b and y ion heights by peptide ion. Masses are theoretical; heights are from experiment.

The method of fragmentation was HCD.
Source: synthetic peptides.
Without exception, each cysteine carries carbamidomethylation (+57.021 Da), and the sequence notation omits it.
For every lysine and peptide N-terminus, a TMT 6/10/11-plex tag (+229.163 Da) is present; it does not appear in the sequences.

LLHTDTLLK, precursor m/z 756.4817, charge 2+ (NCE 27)
- 376.276 100 (y1)
- 456.338 70 (b2)
- 343.254 67 (b1)
- 1056.625 60 (y7)
- 703.492 54 (y4)
- 809.472 52 (b5)
- 919.566 47 (y6)
- 1169.709 31 (y8)
- 593.397 28 (b3)
- 1136.688 25 (b8)
- 489.360 22 (y2)
- 818.518 19 (y5)
- 1023.604 19 (b7)
- 585.358 13 (y8(2+))
- 694.445 11 (b4)
- 528.816 8 (y7(2+))

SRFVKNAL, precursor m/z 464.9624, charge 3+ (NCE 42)
- 237.155 100 (b2(2+))
- 538.843 67 (y7(2+))
- 719.440 62 (b4)
- 132.102 60 (y1)
- 674.440 56 (y4)
- 317.202 42 (b1)
- 620.372 38 (b3)
- 203.139 33 (y2)
- 473.303 29 (b2)
- 310.690 19 (b3(2+))
- 595.874 19 (b6(2+))
- 460.792 17 (y6(2+))
- 360.224 12 (b4(2+))
- 387.258 12 (y5(2+))
- 773.508 12 (y5)
- 920.577 12 (y6)

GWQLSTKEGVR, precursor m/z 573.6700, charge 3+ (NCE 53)
- 175.119 100 (y1)
- 287.192 77 (b1)
- 331.209 48 (y3)
- 473.271 42 (b2)
- 601.330 42 (b3)
- 714.414 10 (b4)
- 460.251 7 (y4)
- 274.187 6 (y2)
- 801.446 5 (b5)
- 902.493 3 (b6)
- 918.557 2 (y6)
- 1005.589 2 (y7)
- 817.509 1 (y5)
- 1118.673 1 (y8)

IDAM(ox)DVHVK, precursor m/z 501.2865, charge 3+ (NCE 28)
- 475.344 100 (y2)
- 356.239 99 (y4(2+))
- 306.705 96 (y3(2+))
- 376.276 67 (y1)
- 514.258 50 (b7(2+))
- 791.381 47 (b5)
- 612.403 31 (y3)
- 890.449 19 (b6)
- 458.281 15 (b2)
- 522.789 11 (y7(2+))
- 563.792 11 (b8(2+))
- 529.318 9 (b3)
- 676.354 5 (b4)
- 343.254 3 (b1)
- 413.753 3 (y5(2+))
- 580.303 3 (y8(2+))
- 487.271 2 (y6(2+))
- 711.471 1 (y4)

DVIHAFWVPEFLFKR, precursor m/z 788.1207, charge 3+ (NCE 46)
- 557.350 100 (b3)
- 347.708 95 (b4(2+))
- 444.266 55 (b2)
- 345.197 46 (b1)
- 383.226 30 (b5(2+))
- 694.409 16 (b4)
- 175.119 14 (y1)
- 1165.693 11 (y7)
- 765.446 9 (b5)
- 1009.583 5 (y14(2+))
- 456.761 4 (b6(2+))
- 583.350 4 (y7(2+))
- 912.514 3 (b6)
- 939.598 3 (y5)
- 470.303 2 (y5(2+))
- 532.377 2 (y2)
- 679.445 2 (y3)
- 792.529 2 (y4)
- 1068.640 1 (y6)
- 1264.761 1 (y8)

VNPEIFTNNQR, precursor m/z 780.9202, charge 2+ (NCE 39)
- 329.239 100 (b1)
- 443.282 96 (b2)
- 669.377 77 (b4)
- 1118.559 63 (y9)
- 175.119 50 (y1)
- 1232.602 47 (y10)
- 782.461 42 (b5)
- 892.464 34 (y7)
- 779.379 28 (y6)
- 929.529 17 (b6)
- 632.311 15 (y5)
- 303.178 13 (y2)
- 417.220 10 (y3)
- 531.263 10 (y4)
- 1021.506 9 (y8)
- 1386.721 9 (b10)
- 1030.577 5 (b7)
- 540.334 4 (b3)
- 1144.620 3 (b8)
- 511.257 2 (y8(2+))
- 1258.663 2 (b9)

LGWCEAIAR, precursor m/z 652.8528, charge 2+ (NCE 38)
- 175.119 100 (y1)
- 430.277 69 (y4)
- 343.254 44 (b1)
- 946.465 41 (b6)
- 962.451 39 (y8)
- 875.428 31 (b5)
- 400.276 23 (b2)
- 586.355 21 (b3)
- 246.156 13 (y2)
- 746.386 13 (b4)
- 1059.549 13 (b7)
- 719.350 11 (y6)
- 1130.587 10 (b8)
- 905.430 9 (y7)
- 559.320 8 (y5)
- 359.240 7 (y3)

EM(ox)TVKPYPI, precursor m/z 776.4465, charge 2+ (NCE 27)
- 662.373 100 (b7(2+))
- 532.315 36 (b5(2+))
- 229.155 21 (y2)
- 359.213 8 (b1)
- 1063.622 8 (b5)
- 489.271 7 (y4)
- 706.364 7 (b4)
- 846.529 7 (y5)
- 580.841 4 (b6(2+))
- 607.296 3 (b3)
- 710.899 3 (b8(2+))
- 1323.738 3 (b7)
- 506.248 2 (b2)
- 945.597 2 (y6)
- 1046.645 2 (y7)
- 1193.680 2 (y8)